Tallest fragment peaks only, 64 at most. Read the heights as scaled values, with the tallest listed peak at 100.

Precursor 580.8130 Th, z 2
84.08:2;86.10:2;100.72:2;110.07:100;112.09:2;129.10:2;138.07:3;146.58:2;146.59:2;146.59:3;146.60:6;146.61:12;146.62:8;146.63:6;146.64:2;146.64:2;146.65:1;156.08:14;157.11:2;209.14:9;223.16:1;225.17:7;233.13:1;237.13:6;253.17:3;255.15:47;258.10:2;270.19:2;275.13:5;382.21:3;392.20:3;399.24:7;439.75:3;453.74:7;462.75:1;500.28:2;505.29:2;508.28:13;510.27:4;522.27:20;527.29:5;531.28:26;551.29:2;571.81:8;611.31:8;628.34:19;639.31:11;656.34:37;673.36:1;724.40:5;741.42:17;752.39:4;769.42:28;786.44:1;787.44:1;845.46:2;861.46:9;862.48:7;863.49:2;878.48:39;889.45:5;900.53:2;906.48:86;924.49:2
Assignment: RLEQELHHV (high, 99%)
Chemical formula: C50H81N17O15
Calculated monoisotopic mass: 1159.6098 Da
Explained intensity: 73%
Cleavages seen: 7 of 8
From protein: Mirror-image polydactyly gene 1 protein (MIPOL1, Q8TD10)
Species: Homo sapiens
Fragment matches: 255.15 is y(2) | 392.20 is y(3) | 505.29 is y(4) | 270.19 is b(2) | 399.24 is b(3) | 527.29 is b(4) | 656.34 is b(5) | 769.42 is b(6) | 906.48 is b(7) | 453.74 is b(7)++ | 522.27 is b(8)++ | 237.13 is y(2)-H2O | 253.17 is b(2)-NH3 | 382.21 is b(3)-NH3 | 510.27 is b(4)-NH3 | 639.31 is b(5)-NH3 | 752.39 is b(6)-NH3 | 889.45 is b(7)-NH3 | 628.34 is a(5) | 741.42 is a(6) | 878.48 is a(7) | 571.81 is precursor-H2O++ | 275.13 is int HH | 86.10 is imm L/I | 110.07 is imm H | 112.09 is imm R-NH3

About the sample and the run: Species sampled: Homo sapiens. Sample conditions: run type: fraction series; strain: SK-N-MC expressing HLA-A*02:01; material: cells; health: Ewing sarcoma; treatment: interferon gamma; dose: 100 IU/mL; time: 24 h; extract: HLA class I peptides (bb7.2 immunoprecipitation); fraction: 4. Protease treatment was omitted before the peptides were measured. For these measurements the instrument was Orbitrap Fusion and fragmentation was done by HCD.